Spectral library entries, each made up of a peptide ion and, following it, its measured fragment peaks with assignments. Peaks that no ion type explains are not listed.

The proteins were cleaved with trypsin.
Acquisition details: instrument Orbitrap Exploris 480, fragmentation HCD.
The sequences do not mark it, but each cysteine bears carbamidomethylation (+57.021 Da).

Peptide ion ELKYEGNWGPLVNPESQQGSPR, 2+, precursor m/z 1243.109
175.119 9 y1
215.140 6 a2
272.172 24 y2
371.229 12 b3
416.222 17 y4
516.279 8 b4-H2O
534.290 14 b4
544.281 11 y5
645.322 11 b5-H2O
663.333 16 b5
672.344 9 y6
720.360 7 b6
759.370 30 y7
834.396 8 b7
968.450 8 y9-NH3
985.467 99 y9
1002.456 6 b8-H2O
1003.452 8 b8-NH3
1020.479 14 b8
1060.481 10 b9-NH3
1077.490 13 b9
1081.506 6 y10-H2O
1082.485 10 y10-NH3
1099.513 100 y10
1113.529 7 y20-NH3++
1122.044 16 y20++
1178.584 6 y21++
1198.584 21 y11
1234.099 37 precursor-H2O++
1234.598 89 precursor-NH3++
1369.682 10 b12-NH3
1386.707 24 b12
1408.716 67 y13
1465.738 100 y14
1500.740 21 b13
1651.819 27 y15
1765.839 12 y16
1822.875 32 y17
1951.923 16 y18
2114.974 11 y19
Certainty: 0.99